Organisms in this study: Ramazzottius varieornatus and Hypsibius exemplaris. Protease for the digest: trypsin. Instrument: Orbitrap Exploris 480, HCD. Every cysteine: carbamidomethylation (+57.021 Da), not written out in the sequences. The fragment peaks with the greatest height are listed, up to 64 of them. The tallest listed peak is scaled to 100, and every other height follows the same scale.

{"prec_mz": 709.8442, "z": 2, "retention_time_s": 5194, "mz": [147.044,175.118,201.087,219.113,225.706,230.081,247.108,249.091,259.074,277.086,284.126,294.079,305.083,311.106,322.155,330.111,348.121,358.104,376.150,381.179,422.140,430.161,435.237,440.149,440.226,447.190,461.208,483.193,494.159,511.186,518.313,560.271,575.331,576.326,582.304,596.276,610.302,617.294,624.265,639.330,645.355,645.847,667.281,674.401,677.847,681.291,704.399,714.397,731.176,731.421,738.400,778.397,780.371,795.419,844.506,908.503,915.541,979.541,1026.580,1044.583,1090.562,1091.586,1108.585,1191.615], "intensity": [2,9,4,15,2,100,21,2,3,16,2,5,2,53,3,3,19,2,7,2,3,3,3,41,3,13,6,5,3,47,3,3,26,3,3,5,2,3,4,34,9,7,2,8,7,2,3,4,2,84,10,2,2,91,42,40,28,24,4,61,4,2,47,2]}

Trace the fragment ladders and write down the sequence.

The precursor m/z of 709.8442 at charge 2+ translates to a neutral mass of 1417.674 Da.

y series, read from the C-terminus, starting from water plus a proton (19.018):
y1 175.118: +156.100 = R
y2 322.155: +147.037 = M(+15.99)
y3 435.237: +113.082 = L/I
y4 582.304: +147.067 = F
y5 639.330: +57.026 = G
y6 738.400: +99.070 = V
y7 795.419: +57.019 = G
y8 908.503: +113.084 = L/I
y9 979.541: +71.038 = A
y10 1108.585: +129.044 = E
MH+ - last y ion: 310.10 = a gap that could be M(+15.99) + Y

b ions, from the N-terminus, starting at a proton (1.007):
b2 311.106: +310.099 = a gap that could be M(+15.99) + Y
b3 440.149: +129.043 = E
b4 511.186: +71.037 = A
b5 624.265: +113.079 = L/I
b6 681.291: +57.026 = G

Together the steps give [gap 310.099]EALGVGFLM[Oxidation]R, with each open stretch written as its mass. L is written for L/I.

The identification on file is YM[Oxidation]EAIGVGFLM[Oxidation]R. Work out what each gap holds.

- YM[Oxidation]: calculated 310.099, observed 310.099
The peptide's calculated mass is 1417.673 Da.

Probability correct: 99%
Labelled peaks: y1 (175.118); y2 (322.155); y3 (435.237); y4 (582.304); y5 (639.330); y6 (738.400); y7 (795.419); y8 (908.503); y9 (979.541); y10 (1108.585); b2 (311.106); b3 (440.149); b4 (511.186); b5 (624.265); b6 (681.291); y4-CH4SO (518.313); y5-CH4SO (575.331); y6-CH4SO (674.401); y7-CH4SO (731.421); y7-NH3 (778.397); y8-CH4SO (844.506); y9-CH4SO (915.541); y10-CH4SO (1044.583); y11-CH4SO (1191.615); b2-CH4SO (247.108); b3-CH4SO (376.150); b3-H2O (422.140); b4-CH4SO (447.190); b5-CH4SO (560.271); b6-CH4SO (617.294); a4 (483.193); a5 (596.276); prec-CH4SO++ (677.847); internal EA (201.087); internal M[Oxidation]E-CO (249.091); internal M[Oxidation]E-H2O (259.074); internal M[Oxidation]E (277.086); internal M[Oxidation]EA-H2O (330.111); internal M[Oxidation]EA (348.121); internal M[Oxidation]EAI (461.208)